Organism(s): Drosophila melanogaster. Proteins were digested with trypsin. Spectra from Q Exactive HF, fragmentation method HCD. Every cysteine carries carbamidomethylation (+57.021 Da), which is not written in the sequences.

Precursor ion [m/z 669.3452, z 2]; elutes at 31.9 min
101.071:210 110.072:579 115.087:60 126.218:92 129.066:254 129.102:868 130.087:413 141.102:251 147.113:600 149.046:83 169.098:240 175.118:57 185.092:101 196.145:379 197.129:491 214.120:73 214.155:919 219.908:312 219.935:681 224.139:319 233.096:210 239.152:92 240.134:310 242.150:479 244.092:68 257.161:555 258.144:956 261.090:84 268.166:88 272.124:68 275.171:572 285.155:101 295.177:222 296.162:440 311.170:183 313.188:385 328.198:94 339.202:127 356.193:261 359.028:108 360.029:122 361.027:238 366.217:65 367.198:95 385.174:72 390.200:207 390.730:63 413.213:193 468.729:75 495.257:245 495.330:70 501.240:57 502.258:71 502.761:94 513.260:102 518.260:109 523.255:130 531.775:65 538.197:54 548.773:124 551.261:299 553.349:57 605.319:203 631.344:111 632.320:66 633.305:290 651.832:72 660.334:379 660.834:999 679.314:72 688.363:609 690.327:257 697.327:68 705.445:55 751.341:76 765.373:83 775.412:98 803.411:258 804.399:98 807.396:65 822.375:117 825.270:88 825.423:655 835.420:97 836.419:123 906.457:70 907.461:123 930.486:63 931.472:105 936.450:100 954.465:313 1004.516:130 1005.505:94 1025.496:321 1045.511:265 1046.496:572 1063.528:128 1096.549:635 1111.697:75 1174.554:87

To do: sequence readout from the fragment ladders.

The neutral mass is 1336.676 Da for the 2+ precursor at m/z 669.3452.

y ladder, read from the C-terminal end, beginning with water plus a proton (19.018):
y1 147.113: +128.095 = K
y2 275.171: +128.058 = Q
y3 390.200: +115.029 = D
y4 518.260: +128.060 = Q
y5 631.344: +113.084 = L/I
y6 688.363: +57.019 = G
y7 825.423: +137.060 = H
y8 954.465: +129.042 = E
y9 1025.496: +71.031 = A
y10 1096.549: +71.053 = A
Mass difference, last y ion to MH+: 241.13 = a mass that would fit L/I + Q

b series, N-terminal residue first, counted from a proton (1.007):
b2 242.150: +241.143 = a mass that would fit L/I + Q
b3 313.188: +71.038 = A
b5 513.260: +200.072 = a mass that would fit A + E
b? 1063.528: +550.268 = a gap (residues unknown)
Mass difference, last b ion to MH+ minus H2O: 256.14 = a mass that would fit K + Q

Together the steps give [gap 241.143]AAEHGLQDQK, with each open stretch written as its mass. L stands for leucine or isoleucine, which have the same mass.

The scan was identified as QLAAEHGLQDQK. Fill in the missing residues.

241.143 Da is QL, whose residues add up to 241.143.
The peptide's calculated mass is 1336.674 Da.

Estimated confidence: 0.99
Matched peaks: y1 147.11, y2 275.17, y3 390.20, y4 518.26, y5 631.34, y6 688.36, y7 825.42, y7++ 413.21, y8 954.47, y9 1025.50, y10 1096.55, y10++ 548.77, y11++ 605.32, b2 242.15, b3 313.19, b5 513.26, b10 1063.53, y1-H2O 129.10, y1-NH3 130.09, y2-H2O 257.16, y2-NH3 258.14, y4-NH3 501.24, y7-H2O 807.40, y8-H2O 936.45, y8-H2O++ 468.73, b2-H2O 224.14, b3-H2O 295.18, b3-NH3 296.16, b4-H2O 366.22, b4-NH3 367.20, b5-H2O 495.26, b6-H2O 632.32, b6-NH3 633.31, b7-NH3 690.33, b8-NH3 803.41, b9-H2O 930.49, b9-NH3 931.47, b10-H2O 1045.51, b10-NH3 1046.50, b10-H2O++ 523.26, b11-NH3 1174.55, a1 101.07, a2 214.16, precursor-H2O++ 660.33, precursor-NH3++ 660.83, int(QD) 244.09, int(AAE) 272.12, imm H 110.07